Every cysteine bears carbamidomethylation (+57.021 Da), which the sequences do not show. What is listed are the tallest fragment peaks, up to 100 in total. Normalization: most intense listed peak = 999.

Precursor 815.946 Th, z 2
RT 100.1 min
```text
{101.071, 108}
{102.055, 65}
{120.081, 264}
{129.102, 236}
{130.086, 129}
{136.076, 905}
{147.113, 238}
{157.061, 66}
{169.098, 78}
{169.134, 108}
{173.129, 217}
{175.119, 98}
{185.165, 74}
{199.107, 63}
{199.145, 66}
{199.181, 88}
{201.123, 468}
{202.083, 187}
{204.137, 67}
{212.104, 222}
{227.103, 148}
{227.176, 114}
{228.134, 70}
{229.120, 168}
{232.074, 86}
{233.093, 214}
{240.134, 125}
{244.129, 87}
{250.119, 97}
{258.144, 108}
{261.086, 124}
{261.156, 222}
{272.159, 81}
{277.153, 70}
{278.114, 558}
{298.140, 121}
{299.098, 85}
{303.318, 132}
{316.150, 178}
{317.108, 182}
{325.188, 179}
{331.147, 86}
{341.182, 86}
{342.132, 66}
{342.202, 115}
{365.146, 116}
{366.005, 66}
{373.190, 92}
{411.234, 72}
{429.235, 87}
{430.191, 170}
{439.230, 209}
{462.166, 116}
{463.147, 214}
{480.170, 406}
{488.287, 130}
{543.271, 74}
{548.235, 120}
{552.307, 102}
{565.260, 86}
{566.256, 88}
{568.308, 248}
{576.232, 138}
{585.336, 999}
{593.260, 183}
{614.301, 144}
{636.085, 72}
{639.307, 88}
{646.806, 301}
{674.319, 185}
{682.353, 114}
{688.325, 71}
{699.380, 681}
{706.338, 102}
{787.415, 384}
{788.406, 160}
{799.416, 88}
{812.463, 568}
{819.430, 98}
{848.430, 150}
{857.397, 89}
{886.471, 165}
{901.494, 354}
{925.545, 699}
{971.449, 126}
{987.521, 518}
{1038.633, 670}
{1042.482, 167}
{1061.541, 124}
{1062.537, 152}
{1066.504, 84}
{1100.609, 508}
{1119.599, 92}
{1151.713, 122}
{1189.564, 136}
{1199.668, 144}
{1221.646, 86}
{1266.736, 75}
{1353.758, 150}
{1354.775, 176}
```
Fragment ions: 147.113 (y1), 261.156 (y2), 488.287 (y4), 585.336 (y5), 699.380 (y6), 812.463 (y7), 925.545 (y8), 1038.633 (y9), 1151.713 (y10), 1266.736 (y11), 1353.758 (y12), 278.114 (b2), 365.146 (b3), 480.170 (b4), 593.260 (b5), 706.338 (b6), 819.430 (b7), 129.102 (y1-H2O), 130.086 (y1-NH3), 244.129 (y2-NH3), 568.308 (y5-NH3), 682.353 (y6-NH3), 261.086 (b2-NH3), 462.166 (b4-H2O), 463.147 (b4-NH3), 576.232 (b5-NH3), 688.325 (b6-H2O), 250.119 (a2), 565.260 (a5), 199.181 (internal IL-CO), 201.123 (internal DI-CO), 202.083 (internal NS), 212.104 (internal NP), 227.176 (internal IL), 228.134 (internal IN), 229.120 (internal DI), 298.140 (internal SDI-H2O), 299.098 (internal NSD-H2O), 316.150 (internal SDI), 317.108 (internal NSD), 325.188 (internal INP), 342.202 (internal DIL), 429.235 (internal SDIL), 430.191 (internal NSDI), 439.230 (internal INPN), 136.076 (imm(Y))
Peptide call: YNSDILLINPNLNK 0.99
Elemental formula: C73H119N19O23
Matched intensity: 60%
Bond coverage: 11 of 13
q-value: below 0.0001
Measured neutral mass: 1629.877 Da

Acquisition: Protease: trypsin. Precursor fragmentation: HCD.